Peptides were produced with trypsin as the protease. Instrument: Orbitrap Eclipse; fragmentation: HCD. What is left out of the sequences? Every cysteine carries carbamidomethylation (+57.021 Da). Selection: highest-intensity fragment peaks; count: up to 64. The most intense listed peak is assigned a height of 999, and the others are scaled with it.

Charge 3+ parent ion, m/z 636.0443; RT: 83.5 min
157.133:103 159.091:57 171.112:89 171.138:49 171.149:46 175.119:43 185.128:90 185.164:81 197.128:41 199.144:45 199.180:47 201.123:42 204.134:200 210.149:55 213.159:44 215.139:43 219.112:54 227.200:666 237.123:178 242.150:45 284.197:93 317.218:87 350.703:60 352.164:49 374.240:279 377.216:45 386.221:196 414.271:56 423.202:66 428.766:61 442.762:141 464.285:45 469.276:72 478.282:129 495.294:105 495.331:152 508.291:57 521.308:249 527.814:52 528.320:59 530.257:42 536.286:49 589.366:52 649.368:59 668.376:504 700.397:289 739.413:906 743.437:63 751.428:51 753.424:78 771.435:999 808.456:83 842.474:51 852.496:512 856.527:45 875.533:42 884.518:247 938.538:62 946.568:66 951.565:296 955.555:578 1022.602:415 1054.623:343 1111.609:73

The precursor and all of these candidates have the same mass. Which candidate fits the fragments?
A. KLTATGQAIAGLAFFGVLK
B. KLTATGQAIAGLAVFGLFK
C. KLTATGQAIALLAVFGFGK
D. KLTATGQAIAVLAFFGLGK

Result: D, KLTATGQAIAVLAFFGLGK. The b and y ion matches total 11 for A, 13 for B, 12 for C and 20 for D.

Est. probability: 99%
Assigned peaks: 204.134: y(2) | 317.218: y(3) | 374.240: y(4) | 521.308: y(5) | 668.376: y(6) | 739.413: y(7) | 852.496: y(8) | 951.565: y(9) | 1022.602: y(10) | 414.271: b(4) | 700.397: b(7) | 350.703: b(7)²⁺ | 771.435: b(8) | 386.221: b(8)²⁺ | 884.518: b(9) | 442.762: b(9)²⁺ | 955.555: b(10) | 478.282: b(10)²⁺ | 1054.623: b(11) | 527.814: b(11)²⁺ | 753.424: b(8)-H2O | 377.216: b(8)-H2O²⁺ | 938.538: b(10)-NH3 | 469.276: b(10)-H2O²⁺ | 743.437: a(8) | 856.527: a(9) | 157.133: internal-AI-CO | 171.112: internal-AV | 185.128: internal-AI | 185.164: internal-VL-CO | 197.128: internal-LT-H2O | 213.159: internal-VL | 215.139: internal-LT | 219.112: internal-AF | 284.197: internal-IAV | 352.164: internal-FFG | 423.202: internal-AFFG | 528.320: b(11)²⁺ 13C